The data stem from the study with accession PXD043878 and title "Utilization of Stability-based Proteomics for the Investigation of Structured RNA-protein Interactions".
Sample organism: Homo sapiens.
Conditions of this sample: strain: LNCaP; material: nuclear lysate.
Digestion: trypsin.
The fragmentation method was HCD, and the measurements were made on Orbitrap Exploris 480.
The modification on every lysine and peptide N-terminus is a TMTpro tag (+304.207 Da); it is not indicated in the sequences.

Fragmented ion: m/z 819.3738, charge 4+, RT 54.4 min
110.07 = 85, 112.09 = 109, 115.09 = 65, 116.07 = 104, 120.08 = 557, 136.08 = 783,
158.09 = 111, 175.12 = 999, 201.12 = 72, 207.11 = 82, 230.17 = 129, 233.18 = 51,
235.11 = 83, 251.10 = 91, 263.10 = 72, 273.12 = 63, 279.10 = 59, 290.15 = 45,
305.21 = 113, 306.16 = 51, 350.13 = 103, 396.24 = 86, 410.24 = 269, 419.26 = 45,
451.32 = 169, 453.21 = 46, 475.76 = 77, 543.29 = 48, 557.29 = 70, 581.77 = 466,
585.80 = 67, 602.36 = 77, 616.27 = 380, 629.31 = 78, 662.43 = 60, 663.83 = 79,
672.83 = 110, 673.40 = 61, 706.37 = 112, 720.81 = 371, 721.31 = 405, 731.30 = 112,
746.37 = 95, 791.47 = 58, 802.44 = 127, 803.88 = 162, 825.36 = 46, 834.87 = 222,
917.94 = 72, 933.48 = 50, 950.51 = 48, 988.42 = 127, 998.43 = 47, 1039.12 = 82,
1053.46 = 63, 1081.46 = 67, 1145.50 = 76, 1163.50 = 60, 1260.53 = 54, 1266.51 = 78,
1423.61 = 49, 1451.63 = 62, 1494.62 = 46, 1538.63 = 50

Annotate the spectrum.
y(1): 175.12
y(2): 290.15
y(3): 453.21
y(4): 616.27
y(5): 731.30
y(8)^2: 581.77
y(10)^2: 720.81
y(12)^2: 834.87
y(17)^2: 1081.46
y(17)^3: 721.31
b(5)^2: 410.24
b(6): 950.51
b(6)^2: 475.76
b(7)^2: 557.29
b(8)^2: 585.80
b(9)^2: 629.31
b(10)^2: 672.83
b(11)^2: 746.37
b(12)^2: 803.88
b(14)^2: 917.94
y(1)-17: 158.09
y(2)-17: 273.12
y(7)-17: 998.43
y(8)-17: 1145.50
y(9)-17: 1260.53
y(10)-17: 1423.61
y(11)-17: 1538.63
b(3)-17: 602.36
b(4)-17: 673.40
b(5)-17: 802.44
b(6)-17: 933.48
b(10)-18^2: 663.83
int. SF-28: 207.11
int. SF: 235.11
int. DY-28: 251.10
int. FD: 263.10
int. DY: 279.10
int. SFD: 350.13
immonium R-17: 112.09
immonium F: 120.08
immonium Y: 136.08
whole tag: 305.21

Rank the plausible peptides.
RSAAEMYGSSFDLDYDFQRDYYDR
Match probability: 99%

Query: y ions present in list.
y1, y2, y3, y4, y5, y8, y10, y12 and y17.

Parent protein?
Isoform C1 of Heterogeneous nuclear ribonucleoproteins C1/C2 (HNRNPC, P07910-2), residues 99 to 122.